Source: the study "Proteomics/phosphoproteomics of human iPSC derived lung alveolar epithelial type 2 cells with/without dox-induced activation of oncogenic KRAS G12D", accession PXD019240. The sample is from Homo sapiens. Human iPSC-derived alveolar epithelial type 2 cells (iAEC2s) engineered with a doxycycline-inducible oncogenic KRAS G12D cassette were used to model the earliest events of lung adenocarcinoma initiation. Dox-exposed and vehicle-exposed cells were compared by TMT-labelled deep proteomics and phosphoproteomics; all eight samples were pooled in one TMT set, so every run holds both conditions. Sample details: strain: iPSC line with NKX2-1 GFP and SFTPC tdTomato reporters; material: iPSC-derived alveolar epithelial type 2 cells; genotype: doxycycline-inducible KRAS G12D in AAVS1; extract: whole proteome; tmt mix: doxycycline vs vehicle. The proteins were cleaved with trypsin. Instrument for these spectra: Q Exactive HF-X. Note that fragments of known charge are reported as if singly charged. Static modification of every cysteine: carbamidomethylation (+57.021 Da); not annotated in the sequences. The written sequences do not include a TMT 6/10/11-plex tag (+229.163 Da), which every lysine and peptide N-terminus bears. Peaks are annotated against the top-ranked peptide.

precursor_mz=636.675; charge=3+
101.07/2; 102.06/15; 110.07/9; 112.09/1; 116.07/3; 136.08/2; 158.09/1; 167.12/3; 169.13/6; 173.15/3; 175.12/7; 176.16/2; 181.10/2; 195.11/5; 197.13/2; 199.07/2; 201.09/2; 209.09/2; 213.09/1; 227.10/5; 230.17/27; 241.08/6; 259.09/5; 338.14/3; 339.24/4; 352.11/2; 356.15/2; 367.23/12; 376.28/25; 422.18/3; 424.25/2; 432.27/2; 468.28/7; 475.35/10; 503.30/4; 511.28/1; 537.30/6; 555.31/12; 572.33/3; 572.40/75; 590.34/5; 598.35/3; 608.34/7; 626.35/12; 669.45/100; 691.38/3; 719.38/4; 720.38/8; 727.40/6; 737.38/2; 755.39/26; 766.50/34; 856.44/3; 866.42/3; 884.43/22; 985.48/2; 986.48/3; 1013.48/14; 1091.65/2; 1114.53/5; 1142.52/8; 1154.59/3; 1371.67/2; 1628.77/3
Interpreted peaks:
immonium E: 102.06
immonium H: 110.07
internal-PP-28: 167.12
internal-PV-28: 169.13
internal-PP: 195.11
internal-PV: 197.13
internal-AE: 201.09
internal-EP-18: 209.09
internal-EP: 227.10
cleaved tag: 230.17
internal-EE-18: 241.08
internal-EE: 259.09
internal-EEP-18: 338.14
a1: 339.24
internal-EEP: 356.15
b1: 367.23
y1: 376.28
b2: 468.28
y2: 475.35
b3-18: 537.30
b3: 555.31
y3: 572.40
a4: 598.35
b4-18: 608.34
b4: 626.35
y4: 669.45
a5: 727.40
b5-18: 737.38
b5: 755.39
y5: 766.50
a6: 856.44
b6-18: 866.42
b6: 884.43
a7: 985.48
b7: 1013.48
a8: 1114.53
b8: 1142.52
Shortlist:
#1 HTSAEEEEPPPVK 0.99
Calculated mass: 1907.0042 Da; Bonds covered: 12 of 12; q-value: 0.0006; Protein: Histone-lysine N-methyltransferase NSD3 (NSD3, Q9BZ95); Taxon: Homo sapiens; Observed mass: 1907.003 Da